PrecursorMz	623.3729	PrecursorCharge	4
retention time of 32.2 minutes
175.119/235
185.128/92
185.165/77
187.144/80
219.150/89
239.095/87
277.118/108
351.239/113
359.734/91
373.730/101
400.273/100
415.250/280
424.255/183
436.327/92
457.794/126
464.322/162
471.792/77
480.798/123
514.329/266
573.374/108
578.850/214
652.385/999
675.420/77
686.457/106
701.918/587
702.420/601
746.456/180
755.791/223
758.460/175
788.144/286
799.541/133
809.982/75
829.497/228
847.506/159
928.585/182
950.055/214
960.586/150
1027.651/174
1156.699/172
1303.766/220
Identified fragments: 652.385 -> y(10) 2+ | 702.420 -> y(11) 2+ M+1 | 701.918 -> y(11) 2+ | 788.144 -> y(21) 3+ | 514.329 -> y(8) 2+ | 175.119 -> y(1) | 755.791 -> y(20) 3+ | 1303.766 -> y(10) | 950.055 -> y(17) 2+ | 578.850 -> y(9) 2+ | 928.585 -> y(7) | 746.456 -> b(8) | 758.460 -> y(12) 2+ | 1027.651 -> y(8) | 1156.699 -> y(9) | 464.322 -> int(PPK[Dimethyl]I) | 799.541 -> y(6) | 351.239 -> int(PPK[Dimethyl]) | 573.374 -> y(4) | 277.118 -> int(FE) | 686.457 -> y(5) | 373.730 -> b(8) 2+ | 400.273 -> y(6) 2+
Sequence: GAPPK[Dimethyl]IPGGATLVFEVELLK[Dimethyl]IER
Reliability: 0.80
Close rivals: n/a

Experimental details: Material from Mus musculus was analysed. Sample conditions: strain: C57BL/6; material: liver; health: healthy adult male; extract: tryptic and Lys-C peptides; mix: light and heavy dimethyl-labelled liver digest 1:1. Proteins were cut into peptides with trypsin. Instrument | Q Exactive.